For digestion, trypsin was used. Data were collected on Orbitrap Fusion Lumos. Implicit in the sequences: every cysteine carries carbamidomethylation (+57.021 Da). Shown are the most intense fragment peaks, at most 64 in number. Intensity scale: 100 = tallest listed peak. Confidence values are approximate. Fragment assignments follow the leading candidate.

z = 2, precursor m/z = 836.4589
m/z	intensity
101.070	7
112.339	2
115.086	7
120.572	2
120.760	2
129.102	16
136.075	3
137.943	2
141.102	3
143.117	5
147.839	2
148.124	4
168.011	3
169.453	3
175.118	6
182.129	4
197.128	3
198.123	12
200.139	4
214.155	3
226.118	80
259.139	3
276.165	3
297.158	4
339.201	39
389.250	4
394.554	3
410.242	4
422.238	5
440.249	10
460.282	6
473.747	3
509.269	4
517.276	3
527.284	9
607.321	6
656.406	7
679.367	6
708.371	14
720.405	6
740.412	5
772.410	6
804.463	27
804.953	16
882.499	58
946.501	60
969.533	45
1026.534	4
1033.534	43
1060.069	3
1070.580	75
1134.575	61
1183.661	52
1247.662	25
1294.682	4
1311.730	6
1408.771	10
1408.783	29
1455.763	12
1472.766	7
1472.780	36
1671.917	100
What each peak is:
mz,ion
101.07,imm(Q)
175.12,y1
182.13,b2-H2O
200.14,b2
259.14,y2-NH3
276.17,y2
339.20,int(PQL)
389.25,y3
410.24,int(APQL)
440.25,int(PQLT)
460.28,y4
473.75,y8++
517.28,y9++
527.28,int(PQLTS)
607.32,y5
656.41,y6-CH4SO
679.37,y12-H2O++
720.41,y6
740.41,y14-CH4SO++
772.41,y14++
882.50,y8-CH4SO
946.50,y8
969.53,y9-CH4SO
1033.53,y9
1070.58,y10-CH4SO
1134.58,y10
1183.66,y11-CH4SO
1247.66,y11
1311.73,y12-CH4SO
1408.77,y13-CH4SO
1455.76,y13-NH3
1472.78,y13
Proposed sequence: KAPQLTSPELM[Oxidation]ALTR
Est. probability: 99%
Alternative assignments: none close
Calculated monoisotopic mass: 1670.9025 Da
Matched intensity: 63%
Backbone bonds with an ion: 12 of 14
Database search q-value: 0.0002
Precursor neutral mass: 1670.903 Da